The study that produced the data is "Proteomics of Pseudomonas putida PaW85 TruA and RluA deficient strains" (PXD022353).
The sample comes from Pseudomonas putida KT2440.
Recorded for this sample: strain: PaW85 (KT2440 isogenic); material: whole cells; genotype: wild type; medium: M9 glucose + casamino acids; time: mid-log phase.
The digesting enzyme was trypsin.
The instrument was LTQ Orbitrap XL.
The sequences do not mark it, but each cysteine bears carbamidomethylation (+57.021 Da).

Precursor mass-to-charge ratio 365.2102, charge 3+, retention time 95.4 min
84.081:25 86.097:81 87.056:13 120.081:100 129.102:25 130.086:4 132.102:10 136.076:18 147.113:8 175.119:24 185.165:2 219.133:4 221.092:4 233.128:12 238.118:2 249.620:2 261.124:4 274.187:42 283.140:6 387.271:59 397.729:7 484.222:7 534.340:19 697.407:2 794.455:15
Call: NGKPYFLVR
Certainty: very high, 99%
Other candidates: n/a
Modifications: none | Elemental formula: C52H80N14O12 | Calculated monoisotopic mass: 1092.6080 Da | Share of listed intensity explained: 86% | Backbone bonds with an ion: 6 of 8 | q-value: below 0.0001 | Protein: DUF2782 domain-containing protein (PP_0122, Q88RK7) | Position in protein: 61-69 | Protein's organism: Pseudomonas putida | Measured neutral mass: 1092.609 Da
What each peak is:
m/z 120.081: immonium F
m/z 86.097: immonium L/I
m/z 387.271: y3
m/z 274.187: y2
m/z 84.081: immonium K-NH3
m/z 175.119: y1
m/z 534.340: y4
m/z 136.076: immonium Y
m/z 794.455: y6
m/z 87.056: a1
m/z 233.128: int. PY-CO
m/z 397.729: y6^2+
m/z 283.140: b3-NH3
m/z 261.124: int. PY
m/z 697.407: y5